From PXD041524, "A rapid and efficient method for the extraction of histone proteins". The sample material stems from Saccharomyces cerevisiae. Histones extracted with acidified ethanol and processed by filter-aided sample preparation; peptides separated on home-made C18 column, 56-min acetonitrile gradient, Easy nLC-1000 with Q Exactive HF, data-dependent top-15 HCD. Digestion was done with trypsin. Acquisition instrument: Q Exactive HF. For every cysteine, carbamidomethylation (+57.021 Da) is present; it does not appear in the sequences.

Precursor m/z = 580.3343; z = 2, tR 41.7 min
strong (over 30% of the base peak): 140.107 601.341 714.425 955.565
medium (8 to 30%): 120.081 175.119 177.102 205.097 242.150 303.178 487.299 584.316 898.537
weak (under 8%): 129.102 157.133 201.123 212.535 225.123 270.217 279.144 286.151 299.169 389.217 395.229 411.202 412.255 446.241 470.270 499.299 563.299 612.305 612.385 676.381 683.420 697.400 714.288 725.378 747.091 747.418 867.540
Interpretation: GFGK[+56.0262]INK[+56.0262]QR (90%)
Modified residues: propionylation on K4 and propionylation on K7 | Molecular formula: C52H86N16O14 | Theoretical neutral mass: 1158.6509 Da | Share of listed intensity explained: 73% | Cleavages seen: 6 of 8 | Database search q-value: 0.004 | Measured neutral mass: 1158.654 Da | Stretches of unproven order: G1-F2, G3-K4
Fragment assignments:
ion	m/z
y5	714.43
y4	601.34
y7	955.57
a2	177.10
F immonium	120.08
int GK[+56.0262]	242.15
y1	175.12
y3	487.30
b2	205.10
y2	303.18
y4-NH3	584.32
y5-NH3	697.40
int NK[+56.0262]	299.17
y2-NH3	286.15
b4	446.24
int FGK[+56.0262]	389.22
y3-NH3	470.27
int K[+56.0262]IN	412.26